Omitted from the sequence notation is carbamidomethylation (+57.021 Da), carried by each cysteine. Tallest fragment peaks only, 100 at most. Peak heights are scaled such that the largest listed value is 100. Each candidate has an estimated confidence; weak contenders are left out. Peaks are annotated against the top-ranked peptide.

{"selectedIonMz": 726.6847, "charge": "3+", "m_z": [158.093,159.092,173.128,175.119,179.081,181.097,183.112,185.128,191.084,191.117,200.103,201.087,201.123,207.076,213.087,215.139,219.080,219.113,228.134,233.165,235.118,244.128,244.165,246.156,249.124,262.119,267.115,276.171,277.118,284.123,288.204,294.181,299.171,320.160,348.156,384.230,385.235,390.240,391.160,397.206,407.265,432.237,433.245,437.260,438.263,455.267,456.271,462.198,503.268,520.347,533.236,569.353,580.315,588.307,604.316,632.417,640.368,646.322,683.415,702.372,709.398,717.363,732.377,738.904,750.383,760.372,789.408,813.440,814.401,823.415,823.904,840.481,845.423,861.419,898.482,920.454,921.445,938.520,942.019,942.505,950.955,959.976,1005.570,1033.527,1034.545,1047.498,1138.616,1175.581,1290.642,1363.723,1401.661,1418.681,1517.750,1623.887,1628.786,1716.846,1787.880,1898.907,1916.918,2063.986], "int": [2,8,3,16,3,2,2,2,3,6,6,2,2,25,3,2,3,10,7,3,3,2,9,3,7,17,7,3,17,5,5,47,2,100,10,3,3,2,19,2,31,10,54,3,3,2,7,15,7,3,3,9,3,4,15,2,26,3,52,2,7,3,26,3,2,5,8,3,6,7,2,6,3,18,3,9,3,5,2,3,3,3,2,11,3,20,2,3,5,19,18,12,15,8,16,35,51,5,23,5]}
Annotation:
- 175.119: y1
- 246.156: y2
- 432.237: y3
- 503.268: y4
- 604.316: y5
- 732.377: y6
- 861.419: y7
- 1047.498: y8
- 1175.581: y9
- 588.307: y9++
- 1290.642: y10
- 1418.681: y11
- 1517.750: y12
- 823.415: y13++
- 1716.846: y14
- 1787.880: y15
- 1916.918: y16
- 2063.986: y17
- 262.119: b2
- 391.160: b3
- 462.198: b4
- 533.236: b5
- 760.372: b7
- 158.093: y1-NH3
- 1401.661: y11-NH3
- 750.383: y12-H2O++
- 1628.786: y13-NH3
- 814.401: y13-H2O++
- 1898.907: y16-H2O
- 299.171: internal-AQV
- 348.156: internal-FEA
- 159.092: immonium W
Putative peptide: [+43.0058]-AFEAAQVQDKWEQTAWAR - 85%; else none of these - 15%
Modified residues: carbamylation on the N-terminus; Formula: C97H140N28O30; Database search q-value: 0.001; Protein match: Large ribosomal subunit protein eL14 (NEMVEDRAFT_v1g244001, A7SAM6); Residues: 76-93; Organism: Nematostella vectensis; Observed mass: 2177.032 Da; Order taken from the database: none

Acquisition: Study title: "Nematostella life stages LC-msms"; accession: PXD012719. The sample was taken from Nematostella vectensis. The protease used was trypsin. Source instrument: Q Exactive. Note that fragments of known charge are reported as if singly charged.